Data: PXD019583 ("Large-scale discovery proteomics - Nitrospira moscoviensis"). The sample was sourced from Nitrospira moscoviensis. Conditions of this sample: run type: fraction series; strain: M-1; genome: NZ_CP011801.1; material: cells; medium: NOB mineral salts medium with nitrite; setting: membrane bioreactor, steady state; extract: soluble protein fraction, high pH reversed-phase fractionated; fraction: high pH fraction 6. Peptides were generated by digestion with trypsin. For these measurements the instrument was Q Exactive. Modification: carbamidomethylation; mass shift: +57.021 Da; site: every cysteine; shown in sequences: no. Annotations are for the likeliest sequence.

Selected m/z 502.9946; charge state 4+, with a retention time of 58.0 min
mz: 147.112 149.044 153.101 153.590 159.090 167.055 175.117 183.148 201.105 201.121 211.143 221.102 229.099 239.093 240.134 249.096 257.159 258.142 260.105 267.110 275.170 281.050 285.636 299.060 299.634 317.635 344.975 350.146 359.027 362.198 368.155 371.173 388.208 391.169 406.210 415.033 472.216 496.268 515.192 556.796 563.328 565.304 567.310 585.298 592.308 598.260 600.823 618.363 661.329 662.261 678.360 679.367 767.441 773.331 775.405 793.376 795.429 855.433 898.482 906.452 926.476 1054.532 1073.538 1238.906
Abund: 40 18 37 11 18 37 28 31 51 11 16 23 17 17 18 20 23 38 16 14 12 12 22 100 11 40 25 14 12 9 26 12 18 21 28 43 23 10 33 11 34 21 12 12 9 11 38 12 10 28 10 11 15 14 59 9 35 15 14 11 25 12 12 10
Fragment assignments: 147.112 = y1, 275.170 = y2, 406.210 = y3, 565.304 = y9++, 600.823 = y10++, 368.155 = b3, 515.192 = b4, 662.261 = b5, 257.159 = y2-H2O, 258.142 = y2-NH3, 556.796 = y9-NH3++, 592.308 = y10-NH3++, 350.146 = b3-H2O, 249.096 = b4-H2O++, 598.260 = b5-CH4SO, 793.376 = b13-H2O++, 472.216 = int(AEDR)
Top candidate: TEHM[Oxidation]FFAEDRIPIMQK
Posterior probability: 0.99
Competing matches: none found
PTMs: oxidation on M4 | Precursor mass error: -2.7 ppm | Intensity explained: 27% | Bond coverage: 8 of 15 | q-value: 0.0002 | From protein: Pyruvate, phosphate dikinase (ppdK, A0A0K2GF53) | Measured neutral mass: 2007.949 Da | Order taken from the database: T1-H3, E8-I13